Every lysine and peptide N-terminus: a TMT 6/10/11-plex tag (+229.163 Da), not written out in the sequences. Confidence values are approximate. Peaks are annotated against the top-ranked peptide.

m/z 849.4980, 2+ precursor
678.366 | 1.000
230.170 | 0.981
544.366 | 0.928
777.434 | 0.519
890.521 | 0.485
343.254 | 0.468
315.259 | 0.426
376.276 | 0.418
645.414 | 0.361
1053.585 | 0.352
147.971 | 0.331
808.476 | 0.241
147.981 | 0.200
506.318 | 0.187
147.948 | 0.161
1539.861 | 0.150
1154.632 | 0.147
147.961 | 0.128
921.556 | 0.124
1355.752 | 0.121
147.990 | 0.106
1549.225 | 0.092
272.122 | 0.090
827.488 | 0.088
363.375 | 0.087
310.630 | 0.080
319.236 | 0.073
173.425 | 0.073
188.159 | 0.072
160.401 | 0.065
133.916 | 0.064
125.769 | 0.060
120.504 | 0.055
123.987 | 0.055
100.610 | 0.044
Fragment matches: 376.276 = y1 +K; 544.366 = y3 +PA; 645.414 = y4 +T; 808.476 = y5 +Y; 921.556 = y6 +I; 1355.752 = y10; 343.254 = b1 +I; 506.318 = b2 +Y; 678.366 = b4 +GD; 777.434 = b5 +V; 890.521 = b6 +I; 1053.585 = b7 +Y; 1154.632 = b8 +T; 315.259 = a1; 272.122 = internal-GDV; 230.170 = cleaved tag
Plausible peptides:
- IYGDVIYTPAK | 0.99
Theoretical neutral mass: 1696.9806 Da
Intensity explained: 78%
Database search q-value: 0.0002
Organism: Canis lupus
Observed mass: 1696.981 Da
Order not shown by the fragments: G3-D4, P9-A10

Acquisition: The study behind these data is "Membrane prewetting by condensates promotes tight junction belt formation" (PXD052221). The biological material was derived from Canis lupus familiaris. Conditions of this sample: strain: MDCK-II. Protease used: trypsin. The mass spectrometer was Orbitrap Fusion Lumos.